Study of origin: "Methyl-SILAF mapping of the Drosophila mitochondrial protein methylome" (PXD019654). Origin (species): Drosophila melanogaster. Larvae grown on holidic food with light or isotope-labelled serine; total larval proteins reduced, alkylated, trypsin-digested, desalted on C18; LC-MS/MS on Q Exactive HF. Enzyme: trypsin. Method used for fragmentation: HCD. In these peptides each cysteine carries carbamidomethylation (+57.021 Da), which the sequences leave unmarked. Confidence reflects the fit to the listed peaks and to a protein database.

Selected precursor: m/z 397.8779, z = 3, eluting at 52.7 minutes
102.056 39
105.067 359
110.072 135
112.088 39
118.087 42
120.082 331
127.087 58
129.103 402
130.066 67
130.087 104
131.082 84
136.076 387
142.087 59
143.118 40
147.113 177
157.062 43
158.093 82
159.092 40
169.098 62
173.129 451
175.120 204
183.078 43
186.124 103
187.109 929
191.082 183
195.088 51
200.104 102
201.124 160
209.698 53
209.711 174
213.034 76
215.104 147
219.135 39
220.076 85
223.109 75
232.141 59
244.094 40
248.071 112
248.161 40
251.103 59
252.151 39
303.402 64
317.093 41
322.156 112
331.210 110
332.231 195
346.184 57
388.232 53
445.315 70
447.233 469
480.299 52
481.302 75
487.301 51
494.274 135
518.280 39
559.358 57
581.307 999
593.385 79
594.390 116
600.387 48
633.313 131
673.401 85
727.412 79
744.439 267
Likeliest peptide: SCSLANNIGKK
Assignment confidence: 90%
Chemical formula: C48H86N16O17S
Theoretical neutral mass: 1190.6078 Da
Mass error: +3.4 ppm
Backbone bonds with an ion: 7 of 10
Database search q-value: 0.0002
Protein: Peroxiredoxin-5 (Prx5, Q960M4)
Position in protein: 180-190
Termini: one end was not made by the enzyme
Order not shown by the fragments: S1-C2, S3-L4, G9-K10
Fragment matches: 129.10: y1-H2O+, 130.09: y1-NH3+, 147.11: y1+, 220.08: a2+, 248.07: b2+, 317.09: b3-H2O+, 332.23: y3+, 445.32: y4+, 559.36: y5+, 673.40: y6+, 727.41: y7-NH3+, 744.44: y7+